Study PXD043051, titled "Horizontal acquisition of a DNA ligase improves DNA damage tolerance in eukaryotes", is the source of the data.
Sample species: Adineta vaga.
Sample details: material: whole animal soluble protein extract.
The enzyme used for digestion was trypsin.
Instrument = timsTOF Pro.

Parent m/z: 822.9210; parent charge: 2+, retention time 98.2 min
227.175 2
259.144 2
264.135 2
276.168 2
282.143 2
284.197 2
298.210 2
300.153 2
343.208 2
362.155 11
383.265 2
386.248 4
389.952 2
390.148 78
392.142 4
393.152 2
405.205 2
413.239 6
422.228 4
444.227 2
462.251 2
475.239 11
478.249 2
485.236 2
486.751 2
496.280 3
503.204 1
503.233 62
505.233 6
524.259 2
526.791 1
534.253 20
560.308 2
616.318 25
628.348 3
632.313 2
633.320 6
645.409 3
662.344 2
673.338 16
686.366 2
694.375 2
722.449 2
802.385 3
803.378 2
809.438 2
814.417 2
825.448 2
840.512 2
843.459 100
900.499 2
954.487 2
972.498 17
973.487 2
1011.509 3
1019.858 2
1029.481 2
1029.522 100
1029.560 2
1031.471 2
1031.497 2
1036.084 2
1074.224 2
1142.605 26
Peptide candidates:
- C[Pyro-carbamidomethyl]FVLLGEPLVEETR 70%
Peak labels: 1029.52 (y9), 843.46 (y7), 390.15 (b3), 503.23 (b4), 1142.61 (y10), 616.32 (b5), 534.25 (y4), 972.50 (y8), 673.34 (b6), 475.24 (a4), 362.16 (a3), 413.24 (int LLGE), 633.32 (y5), 422.23 (y7²⁺), 628.35 (y11²⁺), 1011.51 (y9-H2O), 802.39 (b7), 282.14 (int LGE-H2O), 259.14 (y2-NH3), 284.20 (int LLG), 954.49 (y8-H2O), 405.21 (y3), 825.45 (y7-H2O), 300.15 (int LGE), 486.75 (y8²⁺), 227.18 (int LL), 383.27 (int VLLG), 276.17 (y2)